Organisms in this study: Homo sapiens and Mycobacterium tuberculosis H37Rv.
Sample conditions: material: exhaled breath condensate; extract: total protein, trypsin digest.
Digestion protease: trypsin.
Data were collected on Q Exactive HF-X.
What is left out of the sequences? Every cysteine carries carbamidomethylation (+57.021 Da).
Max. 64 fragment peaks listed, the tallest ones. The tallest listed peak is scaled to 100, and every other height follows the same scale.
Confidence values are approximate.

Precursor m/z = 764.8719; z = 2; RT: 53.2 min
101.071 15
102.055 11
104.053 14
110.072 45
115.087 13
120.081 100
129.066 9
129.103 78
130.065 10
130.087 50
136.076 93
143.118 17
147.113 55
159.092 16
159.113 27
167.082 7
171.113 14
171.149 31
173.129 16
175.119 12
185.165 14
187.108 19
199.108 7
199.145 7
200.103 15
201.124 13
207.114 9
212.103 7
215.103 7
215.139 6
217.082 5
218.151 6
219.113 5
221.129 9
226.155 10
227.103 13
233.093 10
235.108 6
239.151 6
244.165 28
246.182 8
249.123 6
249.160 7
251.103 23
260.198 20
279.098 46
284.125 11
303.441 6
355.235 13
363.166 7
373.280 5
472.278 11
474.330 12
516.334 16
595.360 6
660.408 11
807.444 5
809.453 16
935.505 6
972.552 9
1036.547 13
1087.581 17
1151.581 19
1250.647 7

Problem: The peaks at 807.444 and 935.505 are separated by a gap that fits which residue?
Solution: A difference of 128.061 is observed; it matches glutamine (Q), residue mass 128.059.

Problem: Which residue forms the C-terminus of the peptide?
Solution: That is lysine (K).

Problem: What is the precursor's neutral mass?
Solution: M = (m/z − 1.00728) × 2 = 1527.729 Da.

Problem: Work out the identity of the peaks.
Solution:
immonium Y	136.076
y1-H2O	129.103
y1	147.113
y1-NH3	130.087
b2	279.098
a2	251.103
y2	260.198
y9	1151.581
y9-CH4SO	1087.581
immonium W	159.092
immonium Q	101.071
immonium M	104.053
y8	1036.547
y4	474.330
y5	660.408
y8-CH4SO	972.552
y10	1250.647
y7	935.505
y3	373.280
y6	807.444

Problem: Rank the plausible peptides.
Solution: YDVDTQM(+15.99)WTILK
Probability: 99%

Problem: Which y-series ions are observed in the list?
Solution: y1, y2, y3, y4, y5, y6, y7, y8, y9 and y10.

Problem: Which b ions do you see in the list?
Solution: b2.

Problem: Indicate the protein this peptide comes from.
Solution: Attractin (ATRN, O75882, Homo sapiens), residues 537 to 548.

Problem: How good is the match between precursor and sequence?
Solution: Calculated m/z: 764.8712; error: +0.9 ppm.